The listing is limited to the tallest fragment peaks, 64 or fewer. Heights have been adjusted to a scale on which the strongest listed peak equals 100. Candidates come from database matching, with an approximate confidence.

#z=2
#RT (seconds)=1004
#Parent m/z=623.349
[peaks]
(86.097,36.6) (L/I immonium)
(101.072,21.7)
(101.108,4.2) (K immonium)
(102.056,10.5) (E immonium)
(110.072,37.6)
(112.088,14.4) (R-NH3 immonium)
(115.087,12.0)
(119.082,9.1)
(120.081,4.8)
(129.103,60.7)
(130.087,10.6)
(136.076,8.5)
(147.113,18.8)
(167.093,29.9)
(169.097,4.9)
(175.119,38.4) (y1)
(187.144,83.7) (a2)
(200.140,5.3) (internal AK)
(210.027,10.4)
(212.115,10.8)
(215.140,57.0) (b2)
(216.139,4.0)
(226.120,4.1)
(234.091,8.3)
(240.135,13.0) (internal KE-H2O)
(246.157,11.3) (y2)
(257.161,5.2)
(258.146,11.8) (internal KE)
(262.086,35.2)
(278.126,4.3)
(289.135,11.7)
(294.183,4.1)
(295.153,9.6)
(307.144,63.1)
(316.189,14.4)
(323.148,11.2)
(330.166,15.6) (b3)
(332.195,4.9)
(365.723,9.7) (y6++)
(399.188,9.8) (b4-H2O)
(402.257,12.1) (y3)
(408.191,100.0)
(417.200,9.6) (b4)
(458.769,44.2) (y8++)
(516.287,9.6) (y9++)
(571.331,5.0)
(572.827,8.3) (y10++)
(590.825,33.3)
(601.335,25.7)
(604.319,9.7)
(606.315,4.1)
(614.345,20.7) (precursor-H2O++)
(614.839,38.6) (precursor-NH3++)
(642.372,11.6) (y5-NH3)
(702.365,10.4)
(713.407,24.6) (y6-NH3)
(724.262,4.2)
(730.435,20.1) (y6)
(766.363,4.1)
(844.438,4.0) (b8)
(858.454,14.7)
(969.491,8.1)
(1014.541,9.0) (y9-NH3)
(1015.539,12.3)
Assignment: TLDSVAKERAR
Probability: 99%
Molecular formula: C51H92N18O18
Calculated mass: 1244.6837 Da
Bond coverage: 8 of 10
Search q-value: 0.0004
Source protein: Prelamin-A/C (LMNA, P02545)
Organism: Homo sapiens
Stretches of unproven order: A6-E8

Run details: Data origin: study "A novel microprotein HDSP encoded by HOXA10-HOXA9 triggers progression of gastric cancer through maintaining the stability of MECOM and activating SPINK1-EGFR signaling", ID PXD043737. Derived from Homo sapiens. The study asks whether the long noncoding RNA HOXA10-HOXA9 encodes a microprotein (HDSP) and how it drives gastric cancer. Mass spectrometry was used to confirm the endogenous HDSP peptide from gel bands of gastric cancer cells or specimens, to find proteins that bind HDSP or MECOM by Flag pull-down, and to find HLA-bound HDSP peptides. The digestion used trypsin. Which instrument and fragmentation? Q Exactive HF and HCD.